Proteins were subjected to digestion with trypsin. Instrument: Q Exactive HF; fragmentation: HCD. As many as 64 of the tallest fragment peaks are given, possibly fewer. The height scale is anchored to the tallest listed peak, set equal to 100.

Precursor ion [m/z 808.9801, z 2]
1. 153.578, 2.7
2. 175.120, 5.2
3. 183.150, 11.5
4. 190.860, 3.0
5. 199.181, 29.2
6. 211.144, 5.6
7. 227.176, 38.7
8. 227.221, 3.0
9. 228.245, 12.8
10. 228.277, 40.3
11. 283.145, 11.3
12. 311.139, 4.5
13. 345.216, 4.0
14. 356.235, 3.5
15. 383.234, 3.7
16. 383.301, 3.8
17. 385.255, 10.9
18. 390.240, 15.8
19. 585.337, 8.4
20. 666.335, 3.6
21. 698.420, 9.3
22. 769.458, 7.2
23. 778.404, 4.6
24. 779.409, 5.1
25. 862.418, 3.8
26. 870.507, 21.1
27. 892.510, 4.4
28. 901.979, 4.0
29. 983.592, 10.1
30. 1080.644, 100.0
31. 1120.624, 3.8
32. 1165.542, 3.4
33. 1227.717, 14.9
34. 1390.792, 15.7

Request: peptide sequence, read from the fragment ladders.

Precursor: m/z 808.9801; charge: 2+; neutral mass: 1615.946 Da.

Starting from water plus a proton (19.018), the y series reads from the C-terminus:
y1 175.120: +156.102 = R
y3 385.255: +210.135 = tentatively L/I + P, order unknown
y5 585.337: +200.082 = tentatively A + E, order unknown
y6 698.420: +113.083 = L/I
y7 769.458: +71.038 = A
y8 870.507: +101.049 = T
y9 983.592: +113.085 = L/I
y10 1080.644: +97.052 = P
y11 1227.717: +147.073 = F
Going from the last y ion to the whole peptide (MH+): 389.24 = an unresolved gap

With a proton (1.007) as the starting point, the b ladder from the N-terminus reads:
b2 227.176: +226.169 = possibly L/I + L/I
b3 390.240: +163.064 = Y

What the steps support is <226.169>YFPLTAL<200.082><210.135>R; they leave the rest open. L is written for L/I.

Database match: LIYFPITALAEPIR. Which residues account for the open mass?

Gap 226.169 -> LI (226.168)
Gap 200.082 -> AE (200.080)
Gap 210.135 -> PI (210.137)
Calculated mass 1615.934 Da; observed 1615.946 Da.

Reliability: 0.90
Peak labels: 175.12 (y1), 385.26 (y3), 585.34 (y5), 698.42 (y6), 769.46 (y7), 870.51 (y8), 983.59 (y9), 1080.64 (y10), 1227.72 (y11), 227.18 (b2), 390.24 (b3), 199.18 (a2), 183.15 (internal PI-CO), 211.14 (internal PI), 283.15 (internal YF-CO), 311.14 (internal YF)